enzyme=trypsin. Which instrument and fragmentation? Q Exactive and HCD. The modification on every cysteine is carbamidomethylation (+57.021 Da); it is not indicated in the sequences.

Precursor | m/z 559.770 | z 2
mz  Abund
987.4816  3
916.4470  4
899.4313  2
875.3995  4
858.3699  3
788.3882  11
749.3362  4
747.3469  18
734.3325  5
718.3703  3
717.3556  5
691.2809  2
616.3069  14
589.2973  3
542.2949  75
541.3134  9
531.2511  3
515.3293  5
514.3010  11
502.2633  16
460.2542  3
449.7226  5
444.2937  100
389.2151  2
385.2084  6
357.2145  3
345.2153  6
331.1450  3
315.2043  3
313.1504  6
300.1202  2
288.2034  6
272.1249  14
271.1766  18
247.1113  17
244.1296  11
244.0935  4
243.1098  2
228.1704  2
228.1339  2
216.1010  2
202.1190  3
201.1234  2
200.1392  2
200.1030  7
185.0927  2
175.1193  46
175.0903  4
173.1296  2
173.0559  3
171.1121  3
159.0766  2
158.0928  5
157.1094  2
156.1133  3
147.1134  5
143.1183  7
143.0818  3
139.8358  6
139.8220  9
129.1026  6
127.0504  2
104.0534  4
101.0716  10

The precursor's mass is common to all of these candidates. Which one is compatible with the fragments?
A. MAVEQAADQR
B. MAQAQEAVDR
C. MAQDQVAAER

B, sequence MAQAQEAVDR. Per candidate, the matched b and y ions number 3 for A, 9 for B and 5 for C.

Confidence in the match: good, 90%
Explained peaks: [(101.0716, "immonium Q"), (104.0534, "immonium M"), (157.1094, "y1-H2O"), (158.0928, "y1-NH3"), (175.0903, "a2"), (175.1193, "y1"), (331.1450, "b3"), (389.2151, "y3"), (449.7226, "y8-H2O²⁺"), (460.2542, "y4"), (589.2973, "y5"), (717.3556, "y6"), (788.3882, "y7"), (899.4313, "y8-NH3"), (916.4470, "y8"), (987.4816, "y9")]